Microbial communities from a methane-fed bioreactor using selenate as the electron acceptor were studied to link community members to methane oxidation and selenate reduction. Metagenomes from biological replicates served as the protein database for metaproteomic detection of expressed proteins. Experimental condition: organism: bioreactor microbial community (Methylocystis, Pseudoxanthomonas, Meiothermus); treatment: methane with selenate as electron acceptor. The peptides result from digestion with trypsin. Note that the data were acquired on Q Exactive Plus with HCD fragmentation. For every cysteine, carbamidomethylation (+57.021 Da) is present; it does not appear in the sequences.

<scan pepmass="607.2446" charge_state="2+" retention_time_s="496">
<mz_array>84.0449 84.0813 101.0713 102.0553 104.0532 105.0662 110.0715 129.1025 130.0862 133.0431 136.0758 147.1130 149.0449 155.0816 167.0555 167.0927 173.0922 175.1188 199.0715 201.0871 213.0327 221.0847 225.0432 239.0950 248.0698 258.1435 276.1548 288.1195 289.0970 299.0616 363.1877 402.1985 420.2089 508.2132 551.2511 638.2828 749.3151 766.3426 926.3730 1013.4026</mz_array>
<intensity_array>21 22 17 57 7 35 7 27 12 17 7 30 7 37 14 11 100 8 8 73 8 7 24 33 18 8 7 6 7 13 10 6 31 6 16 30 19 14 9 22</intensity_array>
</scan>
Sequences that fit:
#1 AESCQSM(ox)GAEK (confidence 99%)
Formula: C45H76N14O21S2 | Calculated mass: 1212.4751 Da | Share of listed intensity explained: 67% | Bonds covered: 7 of 10 | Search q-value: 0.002 | Precursor neutral mass: 1212.475 Da
Fragment ions:
m/z 84.0449: imm. E-H2O
m/z 84.0813: imm. K-NH3
m/z 101.0713: imm. Q
m/z 102.0553: imm. E
m/z 104.0532: imm. M
m/z 129.1025: y1-H2O
m/z 130.0862: y1-NH3
m/z 133.0431: imm. C(cam)
m/z 147.1130: y1
m/z 173.0922: a2
m/z 201.0871: b2
m/z 248.0698: internal-SC
m/z 258.1435: y2-H2O
m/z 276.1548: y2
m/z 288.1195: b3
m/z 289.0970: internal-CQ
m/z 551.2511: y5
m/z 638.2828: y6
m/z 749.3151: y7-NH3
m/z 766.3426: y7
m/z 926.3730: y8
m/z 1013.4026: y9